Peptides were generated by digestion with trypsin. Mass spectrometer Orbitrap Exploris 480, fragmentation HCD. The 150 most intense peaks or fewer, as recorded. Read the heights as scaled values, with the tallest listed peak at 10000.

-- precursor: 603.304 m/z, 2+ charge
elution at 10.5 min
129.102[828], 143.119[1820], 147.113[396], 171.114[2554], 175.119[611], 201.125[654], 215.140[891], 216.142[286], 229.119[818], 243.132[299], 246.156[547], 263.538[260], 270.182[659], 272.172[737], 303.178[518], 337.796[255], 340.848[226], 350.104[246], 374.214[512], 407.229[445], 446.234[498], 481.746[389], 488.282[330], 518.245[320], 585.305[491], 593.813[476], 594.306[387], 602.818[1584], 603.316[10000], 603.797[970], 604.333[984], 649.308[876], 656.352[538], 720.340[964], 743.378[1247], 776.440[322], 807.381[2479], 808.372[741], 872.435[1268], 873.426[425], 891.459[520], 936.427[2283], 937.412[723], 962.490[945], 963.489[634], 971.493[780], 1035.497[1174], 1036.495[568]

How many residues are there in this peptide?
Its length is 12 residues.

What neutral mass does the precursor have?
Mass (neutral) 1204.593 Da, computed as (m/z − 1.00728) × 2.

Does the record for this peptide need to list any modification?
Yep: oxidation on M8.

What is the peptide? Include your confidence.
AVVESAQM[Oxidation]AGAR
Est. probability: 0.99

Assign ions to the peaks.
b2+ at 171.114, y8+ at 807.381, y9+ at 936.427, a2+ at 143.119, y8-CH4SO+ at 743.378, y10+ at 1035.497, y7+ at 720.340, y6+ at 649.308, internal VE at 229.119, y10-CH4SO+ at 971.493, b3+ at 270.182, internal VE-CO at 201.125, y1+ at 175.119, y10+ 13C at 1036.495, y2+ at 246.156, y7-CH4SO+ at 656.352, y3+ at 303.178, y4+ at 374.214, precursor-H2O++ at 594.306, y10++ at 518.245